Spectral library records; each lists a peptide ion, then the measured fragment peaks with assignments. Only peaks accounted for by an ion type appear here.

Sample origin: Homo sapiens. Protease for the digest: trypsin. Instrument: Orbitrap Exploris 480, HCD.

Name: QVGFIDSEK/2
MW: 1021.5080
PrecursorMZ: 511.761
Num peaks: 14
120.081 999 imm(F)
129.102 663 y1-H2O
147.113 560 y1
200.139 816 a2
211.108 99 b2-NH3
228.135 135 b2
363.187 192 y3
417.247 47 internal VGFI
478.216 267 y4
502.757 193 precursor-H2O++
591.298 310 y5
642.328 56 b6-H2O
795.391 339 y7
894.467 49 y8
ID confidence: 99%

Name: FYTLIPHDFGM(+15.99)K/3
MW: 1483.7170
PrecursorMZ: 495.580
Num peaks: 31
120.081 999 imm(F)
129.102 53 y1-H2O
136.076 595 imm(Y)
187.144 273 internal TL-CO
215.139 322 internal TL
235.119 61 internal PH
247.108 73 internal YT-H2O
265.118 40 internal YT
283.144 329 a2
311.139 34 b2
343.667 36 y6-CH4SO++
350.146 43 internal PHD
375.665 96 y6++
392.193 93 y7-CH4SO++
415.186 23 y7-H2O++
424.192 220 y7++
434.241 46 y4-CH4SO
480.734 27 y8++
498.239 51 y4
549.266 67 y5-CH4SO
554.235 19 internal PHDFG
613.265 70 y5
686.328 36 y6-CH4SO
701.273 25 internal PHDFGM(+15.99)
750.324 57 y6
783.378 324 y7-CH4SO
829.366 39 y7-H2O
847.377 341 y7
896.462 19 y8-CH4SO
960.459 28 y8
1009.550 10 y9-CH4SO
ID confidence: 99%

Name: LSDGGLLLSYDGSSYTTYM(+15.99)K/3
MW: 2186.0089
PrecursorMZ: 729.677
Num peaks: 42
129.102 160 y1-H2O
130.086 82 y1-NH3
136.076 999 imm(Y)
147.113 125 y1
173.129 119 a2
201.124 126 b2
223.108 285 internal SY-CO
228.134 117 internal GGL
251.102 122 internal SY
279.097 135 internal YD
294.148 136 y2
341.219 81 internal GGLL
343.162 63 internal DGGL
348.119 68 internal SYD-H2O
366.131 123 internal SYD
412.184 85 b5-H2O
430.194 88 b5
457.211 94 y3
494.263 58 y4-CH4SO
515.281 92 a6
525.266 138 b6-H2O
543.277 171 b6
558.260 156 y4
595.310 109 y5-CH4SO
638.351 85 b7-H2O
656.362 146 b7
659.308 173 y5
758.375 78 y6-CH4SO
769.449 50 b8
822.368 93 y6
845.406 64 y7-CH4SO
909.400 116 y7
932.438 35 y8-CH4SO
989.456 76 y9-CH4SO
1053.452 86 y9
1104.489 66 y10-CH4SO
1150.476 35 y10-H2O
1168.481 78 y10
1267.552 21 y11-CH4SO
1331.559 31 y11
1354.587 29 y12-CH4SO
1418.584 28 y12
ID confidence: 99%

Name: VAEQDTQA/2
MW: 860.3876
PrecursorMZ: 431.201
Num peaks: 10
143.118 513 a2
171.113 608 b2
200.103 278 y2-H2O
201.087 999 y2-NH3
300.156 192 b3
428.214 174 b4
444.174 131 internal AEQD
543.241 270 b5
626.279 62 b6-H2O
644.291 75 b6
ID confidence: 95%

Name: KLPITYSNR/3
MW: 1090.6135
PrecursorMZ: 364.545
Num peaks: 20
136.076 999 imm(Y)
175.119 263 y1
183.149 205 internal LP-CO
211.144 151 internal LP
289.162 126 y2
294.181 99 internal PIT-H2O
312.192 129 internal PIT
359.167 94 y3-NH3
376.193 757 y3
416.718 26 y7-H2O++
424.327 100 a4
435.296 101 b4-NH3
452.324 121 b4
521.247 51 y4-H2O
522.235 29 y4-NH3
535.359 62 b5-H2O
539.257 609 y4
622.294 55 y5-H2O
640.304 175 y5
735.382 24 y6-H2O
ID confidence: 99%

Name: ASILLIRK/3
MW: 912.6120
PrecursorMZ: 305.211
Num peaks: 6
131.081 734 a2
321.737 320 y5++
378.279 302 y6++
416.298 702 y3
529.382 999 y4
642.466 475 y5
ID confidence: 99%